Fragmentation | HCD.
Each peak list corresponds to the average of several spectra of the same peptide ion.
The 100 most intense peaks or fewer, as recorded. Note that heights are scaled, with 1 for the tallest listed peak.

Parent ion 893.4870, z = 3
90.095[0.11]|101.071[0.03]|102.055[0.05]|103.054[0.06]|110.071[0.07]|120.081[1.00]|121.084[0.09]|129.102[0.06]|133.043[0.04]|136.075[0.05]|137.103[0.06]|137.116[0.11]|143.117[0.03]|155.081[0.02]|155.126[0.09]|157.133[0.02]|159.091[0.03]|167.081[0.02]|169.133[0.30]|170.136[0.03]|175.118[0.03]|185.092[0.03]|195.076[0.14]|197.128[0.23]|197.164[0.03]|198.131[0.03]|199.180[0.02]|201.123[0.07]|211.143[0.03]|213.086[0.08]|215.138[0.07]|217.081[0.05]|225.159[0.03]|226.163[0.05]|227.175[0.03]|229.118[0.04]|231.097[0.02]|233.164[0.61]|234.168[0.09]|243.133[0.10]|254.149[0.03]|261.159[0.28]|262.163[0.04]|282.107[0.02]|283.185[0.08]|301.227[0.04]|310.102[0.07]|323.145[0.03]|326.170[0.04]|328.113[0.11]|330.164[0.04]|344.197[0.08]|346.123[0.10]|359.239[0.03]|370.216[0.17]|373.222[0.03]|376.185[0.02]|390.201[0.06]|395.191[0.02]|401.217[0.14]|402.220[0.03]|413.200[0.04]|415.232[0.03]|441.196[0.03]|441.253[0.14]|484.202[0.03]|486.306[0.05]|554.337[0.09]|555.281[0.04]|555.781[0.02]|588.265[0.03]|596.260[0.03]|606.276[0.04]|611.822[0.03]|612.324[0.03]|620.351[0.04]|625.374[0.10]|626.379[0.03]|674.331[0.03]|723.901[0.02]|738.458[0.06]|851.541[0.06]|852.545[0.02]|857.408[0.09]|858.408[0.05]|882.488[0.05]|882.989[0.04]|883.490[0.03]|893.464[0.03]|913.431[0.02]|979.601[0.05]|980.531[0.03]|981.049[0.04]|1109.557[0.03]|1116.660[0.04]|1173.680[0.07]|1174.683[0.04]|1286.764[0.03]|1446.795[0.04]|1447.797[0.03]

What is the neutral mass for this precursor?
Evaluating 3 × (m/z − 1.00728) gives 2677.439 Da.

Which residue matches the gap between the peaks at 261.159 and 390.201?
A difference of 129.042 is observed; it matches glutamate (E), residue mass 129.043.

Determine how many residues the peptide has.
A total of 25 residues.

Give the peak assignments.
ion	m/z
y1	155.126
y2	226.163
y3	283.185
y4	370.216
y5	441.253
y6	554.337
y7	625.374
y8	738.458
y9	851.541
y10	979.601
y11	1116.660
y12	1173.680
y13	1286.764
y14	1446.795
y14 2+	723.901
y17 2+	882.488
b2	261.159
b3	390.201
b5	606.276
y1-H2O	137.116
b5-H2O	588.265
a2	233.164
internal PV-CO	169.133
internal PV	197.128
internal LL-CO	199.180
internal DI-CO	201.123
internal IP	211.143
internal ET-H2O	213.086
internal LE-CO	215.138
internal TD	217.081
internal LL	227.175
internal DI	229.118
internal ET	231.097
internal LE	243.133
internal GHQ	323.145
internal DIP	326.170
internal ETD-H2O	328.113
internal TDI	330.164
internal PVF	344.197
internal ETD	346.123
internal PVFG	401.217
internal PVFGIC[+57.0215]	674.331
immonium Q	101.071
immonium E	102.055
immonium H	110.071
immonium F	120.081
immonium C(cam)	133.043
immonium F 13C	121.084
internal PV-CO 13C	170.136
internal PV 13C	198.131
a2 13C	234.168
b2 13C	262.163
internal PVFG 13C	402.220
y7 13C	626.379
y9 13C	852.545
y17 2+ 13C	882.989
y17 2+ 13C2	883.490
y12 13C	1174.683
y14 13C	1447.797

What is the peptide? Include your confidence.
{"FLETDIPVFGIC[+57.0215]LGHQLLALASGAK[+8.0142]": 0.99}

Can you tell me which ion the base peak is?
That peak, m/z 120.081, is immonium F: the immonium ion of phenylalanine.

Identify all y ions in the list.
y1, y2, y3, y4, y5, y6, y7, y8, y9, y10, y11, y12, y13, y14 and y17.